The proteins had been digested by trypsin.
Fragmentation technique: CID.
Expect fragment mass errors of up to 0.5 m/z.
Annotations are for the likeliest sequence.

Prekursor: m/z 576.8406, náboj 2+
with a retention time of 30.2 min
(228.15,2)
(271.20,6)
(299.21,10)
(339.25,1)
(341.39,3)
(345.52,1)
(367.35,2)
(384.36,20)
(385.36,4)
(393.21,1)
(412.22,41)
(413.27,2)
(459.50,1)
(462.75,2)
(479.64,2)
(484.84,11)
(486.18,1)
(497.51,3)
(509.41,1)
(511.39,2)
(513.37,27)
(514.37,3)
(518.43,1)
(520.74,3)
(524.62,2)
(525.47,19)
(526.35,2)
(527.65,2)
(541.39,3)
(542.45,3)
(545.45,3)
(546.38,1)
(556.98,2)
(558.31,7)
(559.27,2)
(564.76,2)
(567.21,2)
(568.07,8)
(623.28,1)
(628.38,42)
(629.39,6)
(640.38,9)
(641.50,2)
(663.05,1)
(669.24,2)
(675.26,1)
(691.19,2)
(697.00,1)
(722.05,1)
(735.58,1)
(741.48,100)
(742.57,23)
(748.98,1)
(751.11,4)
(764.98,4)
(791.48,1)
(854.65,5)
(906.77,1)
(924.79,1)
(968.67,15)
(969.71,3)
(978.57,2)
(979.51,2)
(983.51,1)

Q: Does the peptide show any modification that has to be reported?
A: No reportable modification.

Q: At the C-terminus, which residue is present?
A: Arginine (R).

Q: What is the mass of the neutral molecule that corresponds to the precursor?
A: Taking the proton mass 1.00728 off the m/z and then multiplying by 2 gives 1151.667 Da.

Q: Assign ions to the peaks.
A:
b4	299.21
a5	384.36
b5	412.22
b5 M+1	413.27
y10^2	484.84
y5	513.37
y5 M+1	514.37
b6	525.47
b6 M+1	526.35
precursor-H2O^2	568.07
y6	628.38
y6 M+1	629.39
b7	640.38
b7 M+1	641.50
y7	741.48
y7 M+1	742.57
y8	854.65
y10	968.67
y10 M+1	969.71
b11	978.57

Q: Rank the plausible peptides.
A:
1. IAGGIIDPAGLR 99%

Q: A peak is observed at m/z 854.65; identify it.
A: m/z 854.65 is assigned as y8, that is, the last 8 residues (IIDPAGLR), charge 1+.